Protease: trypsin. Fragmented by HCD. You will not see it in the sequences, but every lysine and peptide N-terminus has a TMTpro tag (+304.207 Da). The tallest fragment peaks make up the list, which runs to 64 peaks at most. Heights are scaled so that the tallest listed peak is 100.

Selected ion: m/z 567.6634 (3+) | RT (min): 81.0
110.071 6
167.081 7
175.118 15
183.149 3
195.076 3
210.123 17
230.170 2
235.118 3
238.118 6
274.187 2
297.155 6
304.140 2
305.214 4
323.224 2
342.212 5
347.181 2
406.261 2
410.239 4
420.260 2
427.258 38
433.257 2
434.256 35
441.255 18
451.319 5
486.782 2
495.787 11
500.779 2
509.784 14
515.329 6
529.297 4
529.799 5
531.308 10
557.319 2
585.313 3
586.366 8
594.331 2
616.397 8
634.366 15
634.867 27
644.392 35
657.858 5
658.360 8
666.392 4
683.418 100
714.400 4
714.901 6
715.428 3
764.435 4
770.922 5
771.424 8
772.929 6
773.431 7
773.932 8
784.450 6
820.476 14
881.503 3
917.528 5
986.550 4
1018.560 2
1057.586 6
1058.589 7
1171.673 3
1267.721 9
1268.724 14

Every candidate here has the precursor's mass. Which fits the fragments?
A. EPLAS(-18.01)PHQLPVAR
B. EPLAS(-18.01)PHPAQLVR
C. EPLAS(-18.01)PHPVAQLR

Which one? B, EPLAS(-18.01)PHPAQLVR.

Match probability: 90%
Marked peaks:
m/z 683.42: y6
m/z 644.39: b3
m/z 434.26: b1
m/z 634.37: y12++
m/z 175.12: y1
m/z 509.78: b7++
m/z 1268.72: y12 iso1
m/z 820.48: y7
m/z 531.31: b2
m/z 1267.72: y12
m/z 586.37: y5
m/z 616.40: a3
m/z 658.36: b10++ iso1
m/z 167.08: internal S(-18.01)P
m/z 1058.59: y10 iso1
m/z 238.12: internal AS(-18.01)P
m/z 1057.59: y10
m/z 297.16: internal PAQ
m/z 515.33: y4
m/z 110.07: immonium H
m/z 714.90: b11++ iso1
m/z 784.45: b5
m/z 657.86: b10++
m/z 529.80: y10++ iso1
m/z 342.21: y6++
m/z 917.53: y8
m/z 986.55: y9
m/z 529.30: y10++
m/z 410.24: internal PAQL
m/z 714.40: b11++
m/z 666.39: y6-NH3
m/z 305.21: whole tag
m/z 881.50: b6
m/z 715.43: b4
m/z 235.12: internal PH
m/z 585.31: internal PLAS(-18.01)PH
m/z 1018.56: b7
m/z 304.14: internal S(-18.01)PH
m/z 500.78: b7-H2O++
m/z 406.26: a1
m/z 274.19: y2